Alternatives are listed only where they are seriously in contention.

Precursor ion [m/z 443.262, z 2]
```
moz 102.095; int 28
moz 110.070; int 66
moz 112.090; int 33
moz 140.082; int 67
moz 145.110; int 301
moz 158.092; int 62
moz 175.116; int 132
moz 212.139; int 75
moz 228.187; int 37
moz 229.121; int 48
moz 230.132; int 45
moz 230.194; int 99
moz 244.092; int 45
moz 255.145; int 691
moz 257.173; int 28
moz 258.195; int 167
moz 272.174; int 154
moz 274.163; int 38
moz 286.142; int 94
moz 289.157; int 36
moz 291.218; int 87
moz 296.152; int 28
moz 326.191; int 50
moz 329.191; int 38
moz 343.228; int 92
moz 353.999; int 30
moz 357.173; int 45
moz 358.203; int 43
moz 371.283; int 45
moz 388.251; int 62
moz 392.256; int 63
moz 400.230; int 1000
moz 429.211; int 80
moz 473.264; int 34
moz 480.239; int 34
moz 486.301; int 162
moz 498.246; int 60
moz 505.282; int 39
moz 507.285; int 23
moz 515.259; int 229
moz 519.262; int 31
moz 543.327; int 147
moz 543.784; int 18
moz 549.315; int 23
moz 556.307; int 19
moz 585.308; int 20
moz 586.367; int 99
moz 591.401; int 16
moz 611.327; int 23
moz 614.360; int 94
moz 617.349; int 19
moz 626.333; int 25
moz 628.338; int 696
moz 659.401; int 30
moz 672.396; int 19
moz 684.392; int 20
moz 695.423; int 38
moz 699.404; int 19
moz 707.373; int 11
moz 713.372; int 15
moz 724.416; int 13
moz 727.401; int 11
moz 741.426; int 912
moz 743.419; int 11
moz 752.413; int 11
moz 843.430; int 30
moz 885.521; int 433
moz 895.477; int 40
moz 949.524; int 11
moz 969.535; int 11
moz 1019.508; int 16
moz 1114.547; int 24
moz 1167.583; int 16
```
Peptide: (+144.10)-ILDGAPR (0.50); alternatively (+144.10)-LLDGAPR (0.50)
These differ only by I and L, which have the same mass.
What each peak is, taking the likeliest candidate:
mz,ion
400.230,y4
628.338,y6
255.145,y2-NH3
145.110,cleaved tag
515.259,y5
258.195,b1
486.301,b3
272.174,y2
543.327,b4
175.116,y1
586.367,a5
230.194,a1
286.142,internal LDG
614.360,b5
158.092,y1-NH3
229.121,internal LD
371.283,b2
244.092,internal DGA

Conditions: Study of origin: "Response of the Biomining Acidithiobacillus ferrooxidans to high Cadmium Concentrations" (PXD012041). The sample was taken from Acidithiobacillus ferrooxidans ATCC 53993. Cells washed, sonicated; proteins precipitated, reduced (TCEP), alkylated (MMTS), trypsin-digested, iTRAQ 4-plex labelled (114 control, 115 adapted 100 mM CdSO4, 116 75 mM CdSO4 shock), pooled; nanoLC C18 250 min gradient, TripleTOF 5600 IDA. Sample conditions: strain: ATCC 53993; material: cells; itraq mix: control (114), adapted to 100 mM CdSO4 (115), 60 min shock in 75 mM CdSO4 (116). The peptides come from proteins digested with trypsin. Acquisition instrument: TripleTOF 5600.